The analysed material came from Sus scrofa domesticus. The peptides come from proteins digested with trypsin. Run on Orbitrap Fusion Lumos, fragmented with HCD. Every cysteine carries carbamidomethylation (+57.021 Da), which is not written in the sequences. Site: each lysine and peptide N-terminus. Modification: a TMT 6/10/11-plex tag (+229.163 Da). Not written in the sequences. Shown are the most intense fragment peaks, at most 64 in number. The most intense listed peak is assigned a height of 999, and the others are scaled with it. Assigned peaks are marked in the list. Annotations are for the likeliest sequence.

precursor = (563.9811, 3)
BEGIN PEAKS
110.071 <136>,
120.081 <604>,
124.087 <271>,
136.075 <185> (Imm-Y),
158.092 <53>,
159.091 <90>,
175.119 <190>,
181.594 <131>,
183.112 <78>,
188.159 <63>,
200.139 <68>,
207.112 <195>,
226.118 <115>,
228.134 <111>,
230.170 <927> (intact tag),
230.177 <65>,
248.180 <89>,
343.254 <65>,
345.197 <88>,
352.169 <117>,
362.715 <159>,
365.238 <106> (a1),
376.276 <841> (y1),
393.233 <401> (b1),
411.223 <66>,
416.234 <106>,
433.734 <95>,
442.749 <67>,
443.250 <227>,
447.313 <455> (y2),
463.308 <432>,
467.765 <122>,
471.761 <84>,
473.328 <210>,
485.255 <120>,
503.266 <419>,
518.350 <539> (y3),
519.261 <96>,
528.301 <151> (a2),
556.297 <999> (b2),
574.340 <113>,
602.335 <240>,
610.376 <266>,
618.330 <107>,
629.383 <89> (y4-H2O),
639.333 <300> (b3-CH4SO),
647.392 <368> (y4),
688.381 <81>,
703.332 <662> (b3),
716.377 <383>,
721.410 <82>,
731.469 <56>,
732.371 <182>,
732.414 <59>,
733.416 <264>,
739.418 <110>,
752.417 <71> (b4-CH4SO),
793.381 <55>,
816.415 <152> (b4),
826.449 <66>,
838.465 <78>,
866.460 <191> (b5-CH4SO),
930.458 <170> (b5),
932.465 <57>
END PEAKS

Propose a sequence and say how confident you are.
YYM(ox)LNIEAAK
Confidence: 99%

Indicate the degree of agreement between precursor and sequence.
Theory gives m/z 563.9811; the error is then +0.1 ppm.

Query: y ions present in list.
y1, y2, y3 and y4.

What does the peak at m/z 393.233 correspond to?
That's b1 at m/z 393.233, in other words the first residue (Y), charge 1+.